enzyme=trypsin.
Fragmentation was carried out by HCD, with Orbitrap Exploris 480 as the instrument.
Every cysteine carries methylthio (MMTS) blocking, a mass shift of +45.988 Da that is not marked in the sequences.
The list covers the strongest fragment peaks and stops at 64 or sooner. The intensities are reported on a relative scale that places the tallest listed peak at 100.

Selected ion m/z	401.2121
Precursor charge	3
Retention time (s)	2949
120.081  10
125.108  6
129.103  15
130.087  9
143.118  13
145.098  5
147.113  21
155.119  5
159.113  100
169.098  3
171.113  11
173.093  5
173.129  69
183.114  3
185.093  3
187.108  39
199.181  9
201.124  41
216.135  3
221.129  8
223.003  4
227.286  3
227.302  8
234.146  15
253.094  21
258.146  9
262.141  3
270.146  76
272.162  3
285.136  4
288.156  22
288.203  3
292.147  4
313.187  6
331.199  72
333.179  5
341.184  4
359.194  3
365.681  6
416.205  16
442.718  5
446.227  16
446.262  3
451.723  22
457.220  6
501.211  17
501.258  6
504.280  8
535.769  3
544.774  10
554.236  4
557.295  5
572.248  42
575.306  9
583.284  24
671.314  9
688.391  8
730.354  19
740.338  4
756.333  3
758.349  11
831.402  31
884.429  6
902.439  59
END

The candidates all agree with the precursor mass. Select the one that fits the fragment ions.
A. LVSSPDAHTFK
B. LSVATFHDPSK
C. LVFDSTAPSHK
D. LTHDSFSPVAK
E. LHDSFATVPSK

B = LSVATFHDPSK.

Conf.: secure
Assigned peaks: 147.113: y1, 234.146: y2, 331.199: y3, 446.227: y4, 583.284: y5, 292.147: y5^2+, 730.354: y6, 365.681: y6^2+, 831.402: y7, 416.205: y7^2+, 902.439: y8, 451.723: y8^2+, 501.258: y9^2+, 544.774: y10^2+, 201.124: b2, 129.103: y1-H2O, 130.087: y1-NH3, 216.135: y2-H2O, 313.187: y3-H2O, 884.429: y8-H2O, 442.718: y8-H2O^2+, 535.769: y10-H2O^2+, 183.114: b2-H2O, 173.129: a2, 143.118: internal VA-CO, 145.098: internal AT-CO, 159.113: internal SV-CO, 169.098: internal SV-H2O, 171.113: internal VA, 173.093: internal AT, 185.093: internal PS, 187.108: internal SV, 253.094: internal HD, 258.146: internal SVA, 272.162: internal VAT, 285.136: internal FH, 359.194: internal SVAT, 457.220: internal ATFH, 501.211: internal TFHD, 120.081: imm F